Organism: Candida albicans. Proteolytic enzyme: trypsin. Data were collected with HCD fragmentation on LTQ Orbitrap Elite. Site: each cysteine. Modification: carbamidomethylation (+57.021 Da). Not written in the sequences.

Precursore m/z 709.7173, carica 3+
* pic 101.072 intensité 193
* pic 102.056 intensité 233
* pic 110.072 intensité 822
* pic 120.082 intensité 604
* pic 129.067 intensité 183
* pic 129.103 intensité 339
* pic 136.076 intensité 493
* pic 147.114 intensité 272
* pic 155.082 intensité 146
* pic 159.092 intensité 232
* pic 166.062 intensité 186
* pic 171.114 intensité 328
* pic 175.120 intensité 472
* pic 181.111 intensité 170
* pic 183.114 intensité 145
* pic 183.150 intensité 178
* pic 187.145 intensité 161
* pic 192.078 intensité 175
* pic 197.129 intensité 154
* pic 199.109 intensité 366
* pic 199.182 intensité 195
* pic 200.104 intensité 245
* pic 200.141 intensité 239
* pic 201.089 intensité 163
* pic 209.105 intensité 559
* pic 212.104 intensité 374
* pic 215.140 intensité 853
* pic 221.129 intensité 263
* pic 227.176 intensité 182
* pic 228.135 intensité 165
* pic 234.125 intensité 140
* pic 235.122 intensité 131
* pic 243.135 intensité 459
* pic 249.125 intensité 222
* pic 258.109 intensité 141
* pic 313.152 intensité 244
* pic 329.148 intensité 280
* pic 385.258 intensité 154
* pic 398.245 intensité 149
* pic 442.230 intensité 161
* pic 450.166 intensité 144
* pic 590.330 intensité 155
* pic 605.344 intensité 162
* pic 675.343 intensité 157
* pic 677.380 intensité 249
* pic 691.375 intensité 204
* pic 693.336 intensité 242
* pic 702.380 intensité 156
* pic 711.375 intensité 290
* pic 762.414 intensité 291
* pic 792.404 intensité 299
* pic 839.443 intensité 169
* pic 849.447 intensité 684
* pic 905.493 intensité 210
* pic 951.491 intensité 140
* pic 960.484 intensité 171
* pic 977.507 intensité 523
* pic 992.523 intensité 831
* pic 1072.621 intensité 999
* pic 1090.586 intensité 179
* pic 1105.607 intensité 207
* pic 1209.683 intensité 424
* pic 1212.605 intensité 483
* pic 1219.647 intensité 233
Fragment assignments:
y1 +R	175.12
y3 +PL	385.26
y9	1072.62
y10 +H	1209.68
y10^2	605.34
b2 +IE	243.14
a2	215.14
int DNGY	450.17
Q immonium	101.07
E immonium	102.06
H immonium	110.07
F immonium	120.08
Y immonium	136.08
Match: IEDNGYLIHPTFQTLPLR (confidence 90%)
Mods: none; Molecular formula: C98H151N25O28; Theoretical neutral mass: 2126.1160 Da; Share of listed intensity explained: 32%; Backbone bonds with an ion: 5 of 17; Species: Candida albicans; Neutral mass: 2126.130 Da
Probable co-eluting peptide: AGAELQSATSAAVSR (2+, m/z 709.87): b2 129.07, b3 200.10, b4 329.15, b5 442.23, y6 590.33, y7 691.38, y8 762.41, y9 849.45, y10 977.51, y11 1090.59